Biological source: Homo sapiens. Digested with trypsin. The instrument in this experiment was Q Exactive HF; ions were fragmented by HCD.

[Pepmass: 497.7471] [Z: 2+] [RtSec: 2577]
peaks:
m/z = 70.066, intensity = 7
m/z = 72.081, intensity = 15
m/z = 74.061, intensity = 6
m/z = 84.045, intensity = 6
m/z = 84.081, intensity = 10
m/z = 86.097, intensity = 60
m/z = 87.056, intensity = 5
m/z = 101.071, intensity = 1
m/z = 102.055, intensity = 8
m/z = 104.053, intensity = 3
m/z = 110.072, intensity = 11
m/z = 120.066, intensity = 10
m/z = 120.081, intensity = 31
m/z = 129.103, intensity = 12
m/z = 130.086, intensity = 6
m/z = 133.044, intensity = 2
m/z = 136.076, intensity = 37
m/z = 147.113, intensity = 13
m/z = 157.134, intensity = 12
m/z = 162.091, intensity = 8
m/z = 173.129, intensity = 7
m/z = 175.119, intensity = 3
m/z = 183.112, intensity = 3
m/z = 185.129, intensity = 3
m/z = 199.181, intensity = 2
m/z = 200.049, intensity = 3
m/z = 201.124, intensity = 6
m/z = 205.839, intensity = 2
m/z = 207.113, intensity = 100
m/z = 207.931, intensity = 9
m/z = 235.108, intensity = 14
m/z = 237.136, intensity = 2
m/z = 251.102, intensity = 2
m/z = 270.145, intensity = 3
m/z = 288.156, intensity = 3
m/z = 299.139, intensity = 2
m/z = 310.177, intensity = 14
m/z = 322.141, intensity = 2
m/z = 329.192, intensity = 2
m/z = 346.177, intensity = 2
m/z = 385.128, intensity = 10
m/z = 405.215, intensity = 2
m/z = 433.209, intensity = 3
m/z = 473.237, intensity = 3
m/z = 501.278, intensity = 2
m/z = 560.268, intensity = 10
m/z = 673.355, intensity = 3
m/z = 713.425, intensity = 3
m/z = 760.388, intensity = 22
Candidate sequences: {"SFSLSYYK": "99%"}
Modifications: none | Chemical formula: C48H67N9O14 | Calculated mass: 993.4807 Da | Explained intensity: 71% | Source protein: Pleckstrin homology domain-containing family S member 1 (PLEKHS1, Q5SXH7) | Residues: 50-57 | Observed mass: 993.480 Da | Residues whose order the peaks leave open: S1-F2
Assignments:
a2	207.113
imm(L/I)	86.097
imm(Y)	136.076
imm(F)	120.081
y6	760.388
b2	235.108
y2	310.177
y1	147.113
y1-18	129.103
imm(K-17)	84.081
y4	560.268
internal SL-28	173.129
internal SL	201.124
y1-17	130.086
y5	673.355
internal SLS-18	270.145
y3	473.237
internal SL-18	183.112
internal SLS	288.156
b3	322.141
internal SY	251.102